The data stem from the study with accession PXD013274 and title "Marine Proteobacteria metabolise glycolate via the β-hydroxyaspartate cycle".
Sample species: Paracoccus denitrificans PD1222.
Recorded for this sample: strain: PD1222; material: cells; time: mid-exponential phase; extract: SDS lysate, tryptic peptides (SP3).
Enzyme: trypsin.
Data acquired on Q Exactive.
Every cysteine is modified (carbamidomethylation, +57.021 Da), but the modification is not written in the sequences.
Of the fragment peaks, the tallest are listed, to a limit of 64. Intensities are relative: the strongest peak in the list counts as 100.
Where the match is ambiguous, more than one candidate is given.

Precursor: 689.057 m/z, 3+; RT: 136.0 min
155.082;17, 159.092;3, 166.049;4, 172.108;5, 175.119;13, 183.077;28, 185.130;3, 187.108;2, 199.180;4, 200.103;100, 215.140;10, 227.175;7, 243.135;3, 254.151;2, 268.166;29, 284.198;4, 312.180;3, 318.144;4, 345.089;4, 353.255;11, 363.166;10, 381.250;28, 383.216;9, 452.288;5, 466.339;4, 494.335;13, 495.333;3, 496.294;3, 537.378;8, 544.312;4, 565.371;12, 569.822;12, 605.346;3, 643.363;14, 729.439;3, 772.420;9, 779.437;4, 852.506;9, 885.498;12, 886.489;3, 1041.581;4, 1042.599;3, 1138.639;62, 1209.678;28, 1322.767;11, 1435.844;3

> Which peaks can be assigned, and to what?
- 175.119: y(1)
- 312.180: y(2)
- 383.216: y(3)
- 496.294: y(4)
- 643.363: y(5)
- 772.420: y(6)
- 885.498: y(7)
- 1041.581: y(9)
- 1138.639: y(10)
- 569.822: y(10)^2
- 1209.678: y(11)
- 605.346: y(11)^2
- 1322.767: y(12)
- 1435.844: y(13)
- 200.103: b(2)
- 363.166: b(3)
- 183.077: b(2)-NH3
- 172.108: a(2)
- 155.082: int(PG)
- 185.130: int(IA)
- 199.180: int(LL-CO)
- 215.140: int(LE-CO)
- 227.175: int(LL)
- 243.135: int(LE)
- 254.151: int(PGV)
- 268.166: int(PGL)
- 284.198: int(GLL)
- 318.144: int(YPG)
- 381.250: int(PGLL)
- 494.335: int(PGLLI)
- 565.371: int(PGLLIA)

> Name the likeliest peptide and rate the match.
{"AQYPGLLIAPGVLEFLAHR": "near certain"}